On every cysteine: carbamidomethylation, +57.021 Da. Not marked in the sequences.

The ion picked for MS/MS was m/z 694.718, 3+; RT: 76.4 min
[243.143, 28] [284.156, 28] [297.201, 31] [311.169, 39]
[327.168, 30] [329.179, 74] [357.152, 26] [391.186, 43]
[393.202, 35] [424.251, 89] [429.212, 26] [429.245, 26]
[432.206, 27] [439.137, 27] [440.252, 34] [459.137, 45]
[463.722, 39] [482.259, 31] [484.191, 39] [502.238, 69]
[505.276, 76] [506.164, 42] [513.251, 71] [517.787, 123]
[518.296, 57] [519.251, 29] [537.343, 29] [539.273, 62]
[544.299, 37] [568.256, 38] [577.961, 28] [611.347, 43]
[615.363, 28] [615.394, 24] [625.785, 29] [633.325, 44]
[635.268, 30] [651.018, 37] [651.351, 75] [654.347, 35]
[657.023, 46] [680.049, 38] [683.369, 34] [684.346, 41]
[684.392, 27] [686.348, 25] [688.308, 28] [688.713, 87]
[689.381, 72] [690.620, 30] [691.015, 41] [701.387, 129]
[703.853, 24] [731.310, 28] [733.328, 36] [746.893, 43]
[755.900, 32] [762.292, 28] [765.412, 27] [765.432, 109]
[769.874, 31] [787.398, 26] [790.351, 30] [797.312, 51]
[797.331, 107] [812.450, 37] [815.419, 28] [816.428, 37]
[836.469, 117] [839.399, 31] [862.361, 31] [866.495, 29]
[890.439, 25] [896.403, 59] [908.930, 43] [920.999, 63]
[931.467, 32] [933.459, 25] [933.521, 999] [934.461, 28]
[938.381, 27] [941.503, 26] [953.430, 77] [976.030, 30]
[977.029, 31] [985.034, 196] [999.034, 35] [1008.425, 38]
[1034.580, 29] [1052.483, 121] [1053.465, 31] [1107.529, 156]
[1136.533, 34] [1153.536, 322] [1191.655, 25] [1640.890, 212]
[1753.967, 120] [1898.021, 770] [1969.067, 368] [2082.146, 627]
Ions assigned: 311.169 is b4-H2O, 327.168 is PAAS internal, 329.179 is b4, 424.251 is b5-H2O, 440.252 is PAASL internal, 537.343 is b6-H2O, 657.023 is y19^3, 683.369 is y7-H2O, 684.346 is y7-NH3, 684.392 is b7, 688.713 is precursor-H2O^3, 701.387 is y7, 755.900 is y14-NH3^2, 815.419 is y8, 920.999 is y17^2, 976.030 is y19-H2O^2, 985.034 is y19^2, 1640.890 is y15, 1753.967 is y16, 1898.021 is y18, 1969.067 is y19, 2082.146 is precursor
First choice: IAGSIIEDLINKNPAASLDK (high)
Mods: none
Share of listed intensity explained: 40%
Cleavages seen: 8 of 19
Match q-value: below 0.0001
From protein: PD-(D/E)XK endonuclease-like domain-containing protein (Fjoh_0696, A5FM38)
Observed mass: 2081.132 Da
Residues whose order the peaks leave open: I6-E7, D8-K12, P14-K20

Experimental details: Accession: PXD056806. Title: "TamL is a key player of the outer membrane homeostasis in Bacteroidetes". organism=Flavobacterium johnsoniae. Sample details: medium: CYE medium. Enzyme used for proteolysis: trypsin. Data were collected on timsTOF Pro.